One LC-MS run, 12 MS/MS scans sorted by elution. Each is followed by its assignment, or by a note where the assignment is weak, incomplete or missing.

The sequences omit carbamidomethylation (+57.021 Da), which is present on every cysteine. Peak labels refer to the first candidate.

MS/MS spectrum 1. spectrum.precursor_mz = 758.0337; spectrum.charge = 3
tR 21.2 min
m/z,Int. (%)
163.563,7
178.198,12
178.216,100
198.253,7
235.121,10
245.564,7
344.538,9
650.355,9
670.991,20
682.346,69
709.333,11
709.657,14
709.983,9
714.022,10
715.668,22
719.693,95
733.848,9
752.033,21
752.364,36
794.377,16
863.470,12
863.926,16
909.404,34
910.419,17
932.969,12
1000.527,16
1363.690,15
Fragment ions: y6 (650.36), y8 +GR (863.47), y9 +H (1000.53), y12 +PHE (1363.69), y12 2+ (682.35), y15 2+ +PHE (863.93), y18 3+ +HRH (719.69), b7 (909.40), precursor-H2O 3+ (752.03), precursor-NH3 3+ (752.36)
Interpretation: DHRHPHEPHEHGRPPPPDK
Confidence: 90%
Chemical formula: C98H142N36O28
Error: -0.1 ppm

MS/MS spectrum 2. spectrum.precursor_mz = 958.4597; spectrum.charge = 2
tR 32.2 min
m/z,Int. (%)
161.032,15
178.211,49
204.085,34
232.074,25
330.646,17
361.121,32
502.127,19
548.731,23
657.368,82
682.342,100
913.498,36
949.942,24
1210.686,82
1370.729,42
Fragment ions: y6 (657.37), y11 (1210.69), y12 +C (1370.73), b2 +CA (232.07), b3 +E (361.12), precursor-NH3 2+ (949.94)
Interpretation: CAEGQCPSLQKPSGQLR
Confidence: 90%
Chemical formula: C77H130N26O27S2
Error: +0.4 ppm

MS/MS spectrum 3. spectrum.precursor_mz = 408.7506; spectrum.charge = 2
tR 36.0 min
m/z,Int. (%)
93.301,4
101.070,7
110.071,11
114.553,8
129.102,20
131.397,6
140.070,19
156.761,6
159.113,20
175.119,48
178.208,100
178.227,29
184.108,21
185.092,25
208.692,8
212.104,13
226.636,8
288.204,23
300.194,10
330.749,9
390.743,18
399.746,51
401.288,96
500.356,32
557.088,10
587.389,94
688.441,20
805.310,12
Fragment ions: y1 +R (175.12), y2 +I (288.20), y3 +L (401.29), y4 +V (500.36), y5 +S (587.39), y6 +T (688.44), b2-H2O (212.10), a1 (101.07), precursor-H2O 2+ (399.75), internal SVL (300.19)
Interpretation: QTSVLIR
Confidence: 99%
Chemical formula: C35H65N11O11
Error: +0.2 ppm

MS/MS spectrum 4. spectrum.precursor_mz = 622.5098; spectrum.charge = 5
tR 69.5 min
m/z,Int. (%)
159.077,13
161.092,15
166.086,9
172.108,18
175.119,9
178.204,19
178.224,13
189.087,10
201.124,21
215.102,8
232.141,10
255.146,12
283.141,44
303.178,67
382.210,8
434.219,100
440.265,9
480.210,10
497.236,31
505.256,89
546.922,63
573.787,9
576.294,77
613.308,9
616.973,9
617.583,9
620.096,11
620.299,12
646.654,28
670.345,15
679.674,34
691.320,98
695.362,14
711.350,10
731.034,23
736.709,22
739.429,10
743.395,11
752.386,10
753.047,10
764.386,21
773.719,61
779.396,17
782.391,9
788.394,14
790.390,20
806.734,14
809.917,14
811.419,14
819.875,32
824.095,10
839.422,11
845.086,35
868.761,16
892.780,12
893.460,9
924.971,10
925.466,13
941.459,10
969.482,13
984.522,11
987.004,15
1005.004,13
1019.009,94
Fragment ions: y1 +R (175.12), y2 +G (232.14), y3 +A (303.18), y4 +M (434.22), y5 +A (505.26), y6 +A (576.29), y7 +D (691.32), y8 +V (790.39), b2 +TS (189.09), b14 2+ (779.40), b17 2+ +WHG (969.48), b17 3+ (646.65), b18 2+ +V (1019.01), b18 3+ (679.67), b20 3+ +PG (731.03), b21 3+ +Q (773.72), b23 3+ +VD (845.09), b24 3+ +A (868.76), a2 (161.09), internal SA (159.08), internal IS (201.12), internal VD (215.10), internal PGQ (283.14), internal VPGQ (382.21), internal PGQVD (497.24)
Interpretation: TSAGM[+15.9949]RQPQLISRDWHGVPGQVDAAMAGR
Confidence: 90%
Chemical formula: C130H210N44O41S2
Error: -0.5 ppm

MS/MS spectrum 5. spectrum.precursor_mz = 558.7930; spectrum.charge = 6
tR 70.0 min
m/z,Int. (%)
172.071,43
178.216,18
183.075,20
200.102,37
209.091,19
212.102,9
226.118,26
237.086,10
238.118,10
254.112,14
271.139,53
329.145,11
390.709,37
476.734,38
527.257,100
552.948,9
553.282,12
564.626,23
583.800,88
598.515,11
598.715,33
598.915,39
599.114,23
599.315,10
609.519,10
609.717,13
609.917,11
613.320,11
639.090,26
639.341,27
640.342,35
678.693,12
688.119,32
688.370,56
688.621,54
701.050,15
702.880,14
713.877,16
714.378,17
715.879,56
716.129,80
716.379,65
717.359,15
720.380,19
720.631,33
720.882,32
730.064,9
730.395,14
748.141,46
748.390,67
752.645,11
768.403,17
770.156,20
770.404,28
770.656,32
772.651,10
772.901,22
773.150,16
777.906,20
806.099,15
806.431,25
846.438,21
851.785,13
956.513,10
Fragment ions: y6 2+ (390.71), y8 2+ +GD (476.73), y9 2+ +T (527.26), y10 2+ +L (583.80), y11 2+ +L (640.34), y12 2+ +F (713.88), y13 2+ +Q (777.91), y14 2+ +H (846.44), y14 3+ (564.63), y18 3+ (701.05), y19 3+ +S (730.06), y20 3+ +D (768.40), y21 3+ +L (806.10), y22 3+ +H (851.79), b2 +NG (172.07), b3 +V (271.14), b3-NH3 (254.11), internal AQE (329.15), y12 2+ M+1 (714.38), y19 3+ M+1 (730.40), y21 3+ M+1 (806.43)
Interpretation: NGVAQEPVHLDSPAIKHQFLLTGDTQGRYR
Confidence: 99%
Chemical formula: C147H231N45O45
Error: -0.8 ppm

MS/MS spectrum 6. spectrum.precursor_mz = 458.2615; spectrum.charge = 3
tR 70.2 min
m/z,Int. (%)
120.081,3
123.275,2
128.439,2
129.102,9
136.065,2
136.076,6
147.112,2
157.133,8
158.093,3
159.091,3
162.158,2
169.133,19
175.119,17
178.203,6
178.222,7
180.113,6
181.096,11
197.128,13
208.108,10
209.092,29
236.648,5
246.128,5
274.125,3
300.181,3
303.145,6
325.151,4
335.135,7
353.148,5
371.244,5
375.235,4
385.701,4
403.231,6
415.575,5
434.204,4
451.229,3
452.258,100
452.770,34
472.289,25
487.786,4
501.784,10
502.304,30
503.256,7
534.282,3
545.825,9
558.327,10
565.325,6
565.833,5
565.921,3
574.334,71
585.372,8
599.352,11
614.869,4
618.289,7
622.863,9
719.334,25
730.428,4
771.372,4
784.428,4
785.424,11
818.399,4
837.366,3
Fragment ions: y1 +R (175.12), y3 +SL (375.24), y4 +P (472.29), y4 2+ (236.65), y5 +L (585.37), y6 2+ +R (371.24), y7 2+ +Y (452.77), y8 2+ +V (502.30), y9 2+ +S (545.83), y10 2+ +G (574.33), y11 2+ +P (622.86), y11 3+ (415.58), y1-NH3 (158.09), y10-H2O 2+ (565.33), b2-H2O (208.11), b2-NH3 (209.09), b4-NH3 (353.15), b5-H2O (451.23), b7-NH3 (771.37), b7-H2O 2+ (385.70), b10-H2O 2+ (534.28), precursor-H2O 3+ (452.26), imm(Y) (136.08)
Interpretation: QPGSVYRLPSLR
Confidence: 99%
Chemical formula: C61H101N19O17
Error: +0.3 ppm

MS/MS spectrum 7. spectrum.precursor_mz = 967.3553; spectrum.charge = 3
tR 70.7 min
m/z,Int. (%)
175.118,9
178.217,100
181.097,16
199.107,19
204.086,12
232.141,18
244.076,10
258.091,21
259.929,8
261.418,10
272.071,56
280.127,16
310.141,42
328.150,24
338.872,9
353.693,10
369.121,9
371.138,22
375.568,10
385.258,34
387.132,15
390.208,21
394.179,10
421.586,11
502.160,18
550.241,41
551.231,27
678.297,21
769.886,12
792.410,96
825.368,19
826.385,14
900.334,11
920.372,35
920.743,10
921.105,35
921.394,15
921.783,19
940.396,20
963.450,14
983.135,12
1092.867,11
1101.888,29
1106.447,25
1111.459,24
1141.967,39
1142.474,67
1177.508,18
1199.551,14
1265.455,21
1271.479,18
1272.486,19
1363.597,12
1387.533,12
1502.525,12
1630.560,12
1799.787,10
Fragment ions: y1 +R (175.12), y2 +G (232.14), y4 +GT (390.21), y5 +C (550.24), y6 +Q (678.30), y7 +F (825.37), y8 +D (940.40), y10 +GN (1111.46), y11 +C (1271.48), y14 +EDD (1630.56), y19 2+ (1101.89), y22 2+ +PTE (1265.46), b2 +[-17.0265]-QC (272.07), b3 +V (371.14), y19-H2O 2+ (1092.87), b5-H2O (551.23), a2 (244.08), internal PTE-H2O (310.14), internal PTE (328.15), internal EPC-H2O (369.12), internal EPC (387.13), internal PCED (502.16), y11 M+1 (1272.49)
Interpretation: [-17.0265]-QCVPTEPCEDAEDDCGNDFQCGTGR
Confidence: 99%
Chemical formula: C112H166N34O49S4
Error: +0.5 ppm

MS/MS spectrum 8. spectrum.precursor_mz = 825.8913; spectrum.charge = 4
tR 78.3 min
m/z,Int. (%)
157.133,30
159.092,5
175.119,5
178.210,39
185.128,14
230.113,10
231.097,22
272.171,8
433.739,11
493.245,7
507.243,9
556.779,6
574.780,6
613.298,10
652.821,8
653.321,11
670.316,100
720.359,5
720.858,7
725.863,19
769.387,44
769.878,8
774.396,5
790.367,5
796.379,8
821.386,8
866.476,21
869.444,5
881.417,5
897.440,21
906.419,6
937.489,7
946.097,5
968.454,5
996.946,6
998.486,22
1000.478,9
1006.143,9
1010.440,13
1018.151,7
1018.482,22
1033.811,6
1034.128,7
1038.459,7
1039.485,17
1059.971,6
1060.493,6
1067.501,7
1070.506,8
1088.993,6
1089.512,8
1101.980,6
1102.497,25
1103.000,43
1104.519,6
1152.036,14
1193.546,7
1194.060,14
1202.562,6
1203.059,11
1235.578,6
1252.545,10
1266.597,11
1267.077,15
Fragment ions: y1 +R (175.12), y5 (613.30), y6 +G (670.32), y7 +V (769.39), y8 +Q (897.44), y9 +T (998.49), y27 3+ (1039.49), b2 +AL (185.13), b19 2+ (1102.50), b20 2+ +V (1152.04), b21 2+ +T (1202.56), b22 2+ +Q (1266.60), b21-H2O 2+ (1193.55), b21-NH3 2+ (1194.06), a2 (157.13), precursor-H2O 4+ (821.39), internal TQ (230.11), b19 2+ M+1 (1103.00), b21 2+ M+1 (1203.06)
Interpretation: ALTDM[+15.9949]QQMRMELERPGGNEVTQVGSTSYR
Confidence: 35%
Next best: ALTDMQQMRM[+15.9949]ELERPGGNEVTQVGSTSYR (confidence 25%); ALTDMQQM[+15.9949]RMELERPGGNEVTQVGSTSYR (confidence 25%)

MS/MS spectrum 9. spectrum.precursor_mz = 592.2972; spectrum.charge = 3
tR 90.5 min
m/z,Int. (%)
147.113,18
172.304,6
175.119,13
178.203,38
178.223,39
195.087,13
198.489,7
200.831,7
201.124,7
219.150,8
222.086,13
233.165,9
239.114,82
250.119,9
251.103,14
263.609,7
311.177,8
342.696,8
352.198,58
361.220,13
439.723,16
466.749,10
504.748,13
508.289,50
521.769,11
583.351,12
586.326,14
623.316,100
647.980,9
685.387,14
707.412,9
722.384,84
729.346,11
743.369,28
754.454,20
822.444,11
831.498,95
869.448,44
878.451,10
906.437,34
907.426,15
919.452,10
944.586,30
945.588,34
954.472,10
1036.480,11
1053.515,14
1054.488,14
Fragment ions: y1 +R (175.12), y3 +SV (361.22), y4 +F (508.29), y5 +D (623.32), y6 +V (722.38), y7 +F (869.45), b8 (743.37), b9 +Y (906.44), b10-NH3 (1036.48)
Interpretation: VKGGEGTNYFVDFSVR
Confidence: 90%
Chemical formula: C80H119N21O25
Error: +0.7 ppm

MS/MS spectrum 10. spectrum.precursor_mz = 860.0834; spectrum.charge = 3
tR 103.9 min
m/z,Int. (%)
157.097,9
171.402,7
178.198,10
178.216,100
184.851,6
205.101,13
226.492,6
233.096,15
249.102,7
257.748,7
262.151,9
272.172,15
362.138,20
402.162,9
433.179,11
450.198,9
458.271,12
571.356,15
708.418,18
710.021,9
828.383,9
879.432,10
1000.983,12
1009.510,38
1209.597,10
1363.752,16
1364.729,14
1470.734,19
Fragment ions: y2 +PR (272.17), y4 +SV (458.27), y5 +L (571.36), y6 +H (708.42), y13 (1470.73), y18 2+ (1009.51), b2 +TM (233.10), b3 +E (362.14), b4 +A (433.18), y18-NH3 2+ (1000.98), a2 (205.10), internal VG (157.10)
Interpretation: TMEAQPYSTVGNSNNYLHLSVPR
Confidence: 90%
Chemical formula: C111H172N32O37S
Error: +0.1 ppm

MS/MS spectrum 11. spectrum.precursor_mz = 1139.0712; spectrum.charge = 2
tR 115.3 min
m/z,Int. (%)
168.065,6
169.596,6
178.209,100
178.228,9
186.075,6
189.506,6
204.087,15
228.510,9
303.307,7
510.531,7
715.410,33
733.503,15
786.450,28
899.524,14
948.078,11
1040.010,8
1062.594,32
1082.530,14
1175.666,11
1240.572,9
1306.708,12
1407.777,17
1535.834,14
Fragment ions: y7 (715.41), y8 +A (786.45), y9 +L (899.52), y10 +Y (1062.59), y11 +I (1175.67), y12 +M (1306.71), y13 +T (1407.78), y14 +Q (1535.83), y20 2+ (1082.53)
Interpretation: LPQGCGEQTMIYLAPTLAASR
Confidence: 90%
Chemical formula: C98H161N27O31S2
Error: -0.6 ppm

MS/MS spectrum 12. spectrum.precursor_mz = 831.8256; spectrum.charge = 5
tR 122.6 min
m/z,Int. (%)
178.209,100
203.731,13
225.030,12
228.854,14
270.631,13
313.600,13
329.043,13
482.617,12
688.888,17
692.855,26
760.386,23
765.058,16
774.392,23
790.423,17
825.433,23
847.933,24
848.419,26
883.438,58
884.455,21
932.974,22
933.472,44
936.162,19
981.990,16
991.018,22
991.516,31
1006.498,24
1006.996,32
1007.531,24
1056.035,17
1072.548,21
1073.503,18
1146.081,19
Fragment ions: y12 2+ (692.86), y13 2+ +Y (774.39), y14 2+ +F (847.93), y15 2+ +A (883.44), y16 2+ +V (932.97), y17 2+ +F (1006.50), b15 2+ (825.43), b18 2+ +PSF (991.02), b19 2+ +Y (1072.55), b20 2+ +F (1146.08), y16 2+ M+1 (933.47), b18 2+ M+1 (991.52), y17 2+ M+1 (1007.00)
Interpretation: RTVTSVSVFVDHHLAPSFYFVAFYYHGDRPVANSLR
Confidence: 60%

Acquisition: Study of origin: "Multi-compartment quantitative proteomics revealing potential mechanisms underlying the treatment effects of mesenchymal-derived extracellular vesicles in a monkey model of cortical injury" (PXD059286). The sample analysed here came from Macaca mulatta. The sample: material: depleted plasma; health: cortical injury of primary motor cortex; time: 14 days after injury (before second infusion). Enzyme used for proteolysis: trypsin. The peptide ions were fragmented by HCD; the mass spectrometer was Orbitrap Fusion Lumos.